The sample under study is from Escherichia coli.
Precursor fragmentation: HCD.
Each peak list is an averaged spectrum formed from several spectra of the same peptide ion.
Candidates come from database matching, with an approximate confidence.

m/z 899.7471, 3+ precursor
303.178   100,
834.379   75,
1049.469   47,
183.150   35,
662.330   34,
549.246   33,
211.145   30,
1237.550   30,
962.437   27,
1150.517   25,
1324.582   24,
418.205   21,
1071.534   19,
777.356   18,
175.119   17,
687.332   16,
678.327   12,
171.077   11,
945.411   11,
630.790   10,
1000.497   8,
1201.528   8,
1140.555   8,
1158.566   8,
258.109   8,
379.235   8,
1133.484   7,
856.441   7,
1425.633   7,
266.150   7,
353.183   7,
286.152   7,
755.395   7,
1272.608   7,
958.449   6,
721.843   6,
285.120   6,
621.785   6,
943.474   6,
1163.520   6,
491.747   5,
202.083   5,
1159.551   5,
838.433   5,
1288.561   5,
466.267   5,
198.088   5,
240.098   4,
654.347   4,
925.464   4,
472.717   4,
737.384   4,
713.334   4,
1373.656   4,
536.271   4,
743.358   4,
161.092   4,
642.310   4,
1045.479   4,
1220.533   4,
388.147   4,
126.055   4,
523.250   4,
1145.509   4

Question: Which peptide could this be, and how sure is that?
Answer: LPPASSTTTSGASNTSSTSQGDIMDQR
ID confidence: 0.98
Alternatives: none in contention

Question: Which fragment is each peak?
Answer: 175.119 (y1), 183.150 (a2), 202.083 (int SN), 211.145 (b2), 266.150 (int PPA), 286.152 (y2-17), 303.178 (y2), 353.183 (int PPAS), 379.235 (b4), 388.147 (int SQGD), 418.205 (y3), 466.267 (b5), 472.717 (y8-18(2+)), 549.246 (y4), 654.347 (b7), 662.330 (y5), 737.384 (b8-18), 755.395 (b8), 777.356 (y6), 834.379 (y7), 838.433 (b9-18), 856.441 (b9), 925.464 (b10-18), 943.474 (b10), 945.411 (y8-17), 962.437 (y8), 1000.497 (b11), 1049.469 (y9), 1071.534 (b12), 1133.484 (y10-17), 1140.555 (b13-18), 1150.517 (y10), 1158.566 (b13), 1159.551 (b13 isotope), 1220.533 (y11-17), 1237.550 (y11), 1272.608 (b14), 1324.582 (y12), 1373.656 (b15), 1425.633 (y13)

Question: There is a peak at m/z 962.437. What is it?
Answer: m/z 962.437 is identified as y8, representing the last 8 residues (QGDIMDQR), charge 1+.

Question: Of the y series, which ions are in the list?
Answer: y1, y2, y3, y4, y5, y6, y7, y8, y9, y10, y11, y12 and y13.